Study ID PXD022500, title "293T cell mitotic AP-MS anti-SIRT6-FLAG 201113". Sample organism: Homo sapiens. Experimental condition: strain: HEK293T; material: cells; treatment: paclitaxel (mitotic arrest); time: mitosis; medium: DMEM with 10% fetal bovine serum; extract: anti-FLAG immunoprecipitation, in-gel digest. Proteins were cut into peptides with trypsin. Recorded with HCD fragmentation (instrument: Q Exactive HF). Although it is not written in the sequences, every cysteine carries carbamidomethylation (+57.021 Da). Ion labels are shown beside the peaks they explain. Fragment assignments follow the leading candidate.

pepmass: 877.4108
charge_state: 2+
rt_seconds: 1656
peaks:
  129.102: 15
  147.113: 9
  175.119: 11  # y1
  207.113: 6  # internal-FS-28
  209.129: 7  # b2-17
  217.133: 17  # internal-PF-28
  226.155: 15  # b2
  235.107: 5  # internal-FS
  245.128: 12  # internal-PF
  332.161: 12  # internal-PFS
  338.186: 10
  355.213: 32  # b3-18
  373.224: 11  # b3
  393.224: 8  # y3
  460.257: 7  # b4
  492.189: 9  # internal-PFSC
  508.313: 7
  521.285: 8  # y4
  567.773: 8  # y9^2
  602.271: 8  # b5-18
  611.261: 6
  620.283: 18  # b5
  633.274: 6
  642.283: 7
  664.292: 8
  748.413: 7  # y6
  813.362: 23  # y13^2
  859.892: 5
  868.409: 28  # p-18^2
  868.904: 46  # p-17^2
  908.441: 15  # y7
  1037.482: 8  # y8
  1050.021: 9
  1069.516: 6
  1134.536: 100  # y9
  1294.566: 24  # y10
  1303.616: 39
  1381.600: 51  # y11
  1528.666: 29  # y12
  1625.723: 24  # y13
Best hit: KPFSCPECNLQFAR
Posterior probability: 0.99
Theoretical neutral mass: 1752.8076 Da
Error: -0.3 ppm
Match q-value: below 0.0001
Protein match: Zinc finger and BTB domain-containing protein 24 (ZBTB24, O43167)
Organism: Homo sapiens
Measured neutral mass: 1752.807 Da
Stretches of unproven order: N9-L10, F12-A13